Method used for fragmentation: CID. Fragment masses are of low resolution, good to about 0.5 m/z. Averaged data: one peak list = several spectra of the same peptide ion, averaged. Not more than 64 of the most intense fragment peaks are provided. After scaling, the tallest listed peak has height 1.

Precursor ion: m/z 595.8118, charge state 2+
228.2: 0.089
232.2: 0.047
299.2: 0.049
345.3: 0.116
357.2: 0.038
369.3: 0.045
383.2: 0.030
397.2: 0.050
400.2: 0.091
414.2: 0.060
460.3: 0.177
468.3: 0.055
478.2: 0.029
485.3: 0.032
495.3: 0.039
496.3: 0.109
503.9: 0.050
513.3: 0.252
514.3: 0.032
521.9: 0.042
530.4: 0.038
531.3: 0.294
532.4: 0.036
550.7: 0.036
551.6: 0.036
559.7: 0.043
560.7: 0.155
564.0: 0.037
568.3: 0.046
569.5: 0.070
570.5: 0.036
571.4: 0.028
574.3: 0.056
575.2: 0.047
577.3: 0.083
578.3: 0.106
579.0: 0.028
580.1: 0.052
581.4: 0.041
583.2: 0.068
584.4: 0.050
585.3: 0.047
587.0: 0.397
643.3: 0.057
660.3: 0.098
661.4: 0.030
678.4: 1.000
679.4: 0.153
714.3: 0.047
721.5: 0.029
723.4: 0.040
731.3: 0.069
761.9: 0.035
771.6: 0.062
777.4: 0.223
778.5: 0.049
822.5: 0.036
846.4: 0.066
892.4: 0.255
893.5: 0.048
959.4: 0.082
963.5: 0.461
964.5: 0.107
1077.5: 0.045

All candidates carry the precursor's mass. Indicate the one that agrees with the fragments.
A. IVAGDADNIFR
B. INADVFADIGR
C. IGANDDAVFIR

It's B: INADVFADIGR.

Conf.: almost certain, 99%
Fragment annotation:
mz,ion
678.4,y6
963.5,y9
587.0,precursor-H2O 2+
531.3,y5
892.4,y8
513.3,b5
777.4,y7
460.3,y4
679.4,y6 isotope
345.3,y3
496.3,b5-NH3
964.5,y9 isotope
660.3,b6
228.2,b2
959.4,b9
731.3,b7
846.4,b8
414.2,b4
643.3,b6-NH3
397.2,b4-NH3
299.2,b3
778.5,y7 isotope
893.5,y8 isotope
714.3,b7-NH3
232.2,y2
1077.5,y10
495.3,b5-H2O
532.4,y5 isotope
485.3,a5